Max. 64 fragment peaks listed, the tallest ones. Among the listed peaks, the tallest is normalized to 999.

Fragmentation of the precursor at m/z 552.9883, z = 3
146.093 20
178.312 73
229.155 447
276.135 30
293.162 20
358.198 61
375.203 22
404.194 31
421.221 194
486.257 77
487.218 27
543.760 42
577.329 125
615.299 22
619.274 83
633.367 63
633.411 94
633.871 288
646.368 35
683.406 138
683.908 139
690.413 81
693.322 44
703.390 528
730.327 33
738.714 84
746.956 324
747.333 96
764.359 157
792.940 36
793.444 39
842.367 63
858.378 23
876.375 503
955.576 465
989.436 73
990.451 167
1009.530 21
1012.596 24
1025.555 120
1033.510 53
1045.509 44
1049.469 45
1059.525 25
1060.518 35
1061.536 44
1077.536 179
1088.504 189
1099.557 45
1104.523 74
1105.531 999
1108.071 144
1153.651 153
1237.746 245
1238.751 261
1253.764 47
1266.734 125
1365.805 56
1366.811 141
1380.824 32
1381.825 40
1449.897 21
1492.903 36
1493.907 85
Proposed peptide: FQQKPGQPPKLLIY (0.99)
Theoretical neutral mass: 1655.9399 Da
Error: +1.9 ppm
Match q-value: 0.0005
Neutral mass: 1655.943 Da
Ions assigned: 276.135 b2, 293.162 c2, 404.194 b3, 421.221 c3, 577.329 c10++, 633.411 z5, 633.871 c11++, 646.368 c5, 683.406 z12++, 683.908 z12++ iso1, 690.413 c12++, 703.390 c6, 746.956 c13++, 955.576 z8, 1012.596 z9, 1025.555 c9, 1153.651 c10, 1237.746 z11, 1238.751 z11+H, 1253.764 y11, 1266.734 c11, 1365.805 z12, 1366.811 z12+H, 1381.825 y12, 1492.903 c13

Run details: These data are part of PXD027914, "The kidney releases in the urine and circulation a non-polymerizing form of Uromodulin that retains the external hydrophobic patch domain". Sample organism: Homo sapiens. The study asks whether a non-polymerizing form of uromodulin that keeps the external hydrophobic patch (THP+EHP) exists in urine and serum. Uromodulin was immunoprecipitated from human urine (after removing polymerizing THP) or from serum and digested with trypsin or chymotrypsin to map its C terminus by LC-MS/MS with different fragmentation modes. Experimental condition: method: Orbitrap Fusion Lumos, chymotrypsin digest, EThcD. Peptides were produced with chymotrypsin as the protease. Spectra were acquired by EThcD fragmentation.